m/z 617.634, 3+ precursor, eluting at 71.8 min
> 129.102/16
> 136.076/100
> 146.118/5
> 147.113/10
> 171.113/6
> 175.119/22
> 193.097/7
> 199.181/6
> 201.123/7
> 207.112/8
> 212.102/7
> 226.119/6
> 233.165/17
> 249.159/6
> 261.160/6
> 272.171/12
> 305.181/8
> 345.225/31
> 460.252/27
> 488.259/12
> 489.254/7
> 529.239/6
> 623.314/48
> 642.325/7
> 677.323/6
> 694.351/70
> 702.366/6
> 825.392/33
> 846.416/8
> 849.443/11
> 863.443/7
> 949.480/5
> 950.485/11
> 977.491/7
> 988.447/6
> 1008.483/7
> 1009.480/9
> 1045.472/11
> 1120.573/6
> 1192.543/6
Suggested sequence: FINNGLFGYMAYDAVR - 0.99
Mods: none
Monoisotopic mass: 1849.8821 Da
Intensity explained: 72%
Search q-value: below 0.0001
Peaks accounted for: 136.08 = Imm-Y, 694.35 = y6, 623.31 = y5, 825.39 = y7, 345.23 = y3, 460.25 = y4, 175.12 = y1, 233.17 = a2, 1045.47 = y9, 1009.48 = b9-NH3, 846.42 = b8-NH3, 642.33 = b6-NH3, 863.44 = b8, 988.45 = y8, 261.16 = b2, 677.32 = y6-NH3, 529.24 = b5-NH3, 171.11 = int GL, 1192.54 = y10

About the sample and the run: Organism of origin: Maribacter sp. MAR_2009_72. The study asks how particle-associated Maribacter strains degrade laminarin without a canonical polysaccharide utilization locus. Maribacter sp. MAR_2009_72 was grown on limiting casamino acids alone or with added laminarin, glucose or galactose, in triplicate cultures, and whole-cell proteomes were compared. Experimental condition: strain: MAR_2009_72 (DSM 29384); material: cells; medium: HaHa_100V with 0.3 g/L casamino acids; treatment: galactose; dose: 2 g/L; time: harvest at OD600 0.25. The proteins had been digested by trypsin. Setup: Q Exactive HF, HCD.